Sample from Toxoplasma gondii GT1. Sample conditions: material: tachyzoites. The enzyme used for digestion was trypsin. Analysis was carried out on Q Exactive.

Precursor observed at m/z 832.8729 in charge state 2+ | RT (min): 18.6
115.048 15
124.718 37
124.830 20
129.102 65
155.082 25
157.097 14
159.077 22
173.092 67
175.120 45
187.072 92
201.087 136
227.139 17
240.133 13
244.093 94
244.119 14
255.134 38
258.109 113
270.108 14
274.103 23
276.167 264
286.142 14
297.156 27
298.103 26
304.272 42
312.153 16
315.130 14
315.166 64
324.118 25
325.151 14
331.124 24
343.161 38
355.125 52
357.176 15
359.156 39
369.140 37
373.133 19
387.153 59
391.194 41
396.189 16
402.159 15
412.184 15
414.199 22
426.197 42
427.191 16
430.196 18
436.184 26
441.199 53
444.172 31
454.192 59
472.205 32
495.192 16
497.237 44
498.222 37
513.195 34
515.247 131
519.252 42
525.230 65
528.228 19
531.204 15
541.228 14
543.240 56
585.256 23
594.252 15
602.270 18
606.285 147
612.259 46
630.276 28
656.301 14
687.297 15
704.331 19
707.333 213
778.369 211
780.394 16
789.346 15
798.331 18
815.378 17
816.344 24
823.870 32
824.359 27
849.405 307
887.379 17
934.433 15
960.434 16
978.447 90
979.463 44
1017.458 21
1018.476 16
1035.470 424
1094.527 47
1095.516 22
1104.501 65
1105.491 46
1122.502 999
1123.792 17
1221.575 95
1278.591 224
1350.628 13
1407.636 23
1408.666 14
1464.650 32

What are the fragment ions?
* 175.120 = y1
* 276.167 = y2
* 391.194 = y3
* 519.252 = y4
* 606.285 = y5
* 707.333 = y6
* 778.369 = y7
* 849.405 = y8
* 978.447 = y9
* 1035.470 = y10
* 1122.502 = y11
* 1221.575 = y12
* 1278.591 = y13
* 1407.636 = y14
* 1464.650 = y15
* 201.087 = b2
* 258.109 = b3
* 387.153 = b4
* 444.172 = b5
* 543.240 = b6
* 630.276 = b7
* 687.297 = b8
* 816.344 = b9
* 887.379 = b10
* 960.434 = y9-H2O
* 1017.458 = y10-H2O
* 1104.501 = y11-H2O
* 369.140 = b4-H2O
* 525.230 = b6-H2O
* 612.259 = b7-H2O
* 798.331 = b9-H2O
* 173.092 = a2
* 359.156 = a4
* 515.247 = a6
* 823.870 = precursor-H2O^2+
* 824.359 = precursor-NH3^2+
* 129.102 = int(GV-CO)
* 157.097 = int(GV)
* 159.077 = int(EG-CO)
* 187.072 = int(EG)
* 244.093 = int(QD)
* 274.103 = int(SGE)
* 286.142 = int(EGV)
* 331.124 = int(SQD)
* 343.161 = int(GEGV)
* 373.133 = int(EGEG)

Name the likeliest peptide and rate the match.
AEGEGVSGEAATSQDTR - 99%